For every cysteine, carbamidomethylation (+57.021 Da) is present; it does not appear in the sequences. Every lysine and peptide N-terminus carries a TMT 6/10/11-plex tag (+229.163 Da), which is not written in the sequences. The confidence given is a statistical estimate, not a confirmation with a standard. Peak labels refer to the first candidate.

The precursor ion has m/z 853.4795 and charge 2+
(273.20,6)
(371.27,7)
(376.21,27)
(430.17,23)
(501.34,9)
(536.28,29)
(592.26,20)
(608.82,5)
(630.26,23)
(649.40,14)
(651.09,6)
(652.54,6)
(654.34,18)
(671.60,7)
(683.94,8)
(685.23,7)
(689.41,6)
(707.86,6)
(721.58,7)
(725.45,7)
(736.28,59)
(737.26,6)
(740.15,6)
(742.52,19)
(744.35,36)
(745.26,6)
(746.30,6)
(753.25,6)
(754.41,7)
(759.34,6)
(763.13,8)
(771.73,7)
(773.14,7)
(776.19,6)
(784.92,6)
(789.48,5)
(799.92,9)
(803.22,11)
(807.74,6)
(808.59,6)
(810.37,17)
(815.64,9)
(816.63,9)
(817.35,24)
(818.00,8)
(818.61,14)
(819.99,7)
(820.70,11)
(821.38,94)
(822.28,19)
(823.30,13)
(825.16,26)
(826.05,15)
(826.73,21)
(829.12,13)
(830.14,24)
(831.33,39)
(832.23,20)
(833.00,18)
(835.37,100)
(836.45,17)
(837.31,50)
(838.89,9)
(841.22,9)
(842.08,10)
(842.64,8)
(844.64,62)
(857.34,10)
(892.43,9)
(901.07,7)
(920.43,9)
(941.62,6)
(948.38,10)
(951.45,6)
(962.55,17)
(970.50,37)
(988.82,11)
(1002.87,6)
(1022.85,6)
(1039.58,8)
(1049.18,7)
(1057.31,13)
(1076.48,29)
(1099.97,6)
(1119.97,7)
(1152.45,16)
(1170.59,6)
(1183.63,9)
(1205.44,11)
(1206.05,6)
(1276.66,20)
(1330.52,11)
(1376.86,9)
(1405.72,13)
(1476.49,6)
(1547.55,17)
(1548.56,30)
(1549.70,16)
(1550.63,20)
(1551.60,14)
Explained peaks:
- 844.64: parent-H2O^2
- 736.28: y4
- 970.50: b7
- 744.35: b5
- 536.28: y2
- 1076.48: y7
- 376.21: y1
- 630.26: b4
- 430.17: b2
- 1276.66: y9
- 962.55: y6
- 649.40: y3
- 1405.72: y10
- 1330.52: b10
- 857.34: b6
- 501.34: b3
- 1039.58: b8-H2O
- 273.20: a1
- 1170.59: b9
- 737.26: y4+i
- 745.26: b5+i
Peptide call: AEAENLLSLCK [99%]
Chemical formula: C68[13C]8H130N16[15N]2O23S; Calculated mass: 1704.9486 Da; Precursor error: -2.4 ppm; Backbone bonds with an ion: 10 of 10; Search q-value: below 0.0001; From protein: SH2 domain-containing adapter protein D (Shd, O88834); Protein positions: 233-243; Precursor neutral mass: 1704.944 Da; Residues whose order the peaks leave open: none

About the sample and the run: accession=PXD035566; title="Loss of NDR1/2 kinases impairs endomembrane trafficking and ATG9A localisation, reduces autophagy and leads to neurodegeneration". Sample species: Mus musculus. Sample conditions: strain: C57BL/6J background; material: hippocampus; time: postnatal day 20; extract: total proteome (phospho-enrichment flow-through), high-pH reversed-phase fraction; tmt mix: 5 control and 5 Ndr1/2 double knockout hippocampi; fraction: high-pH fraction 4. The proteins underwent trypsin digestion. How were the spectra acquired? On Orbitrap Eclipse, using CID. Expect fragment mass errors of up to 0.5 m/z.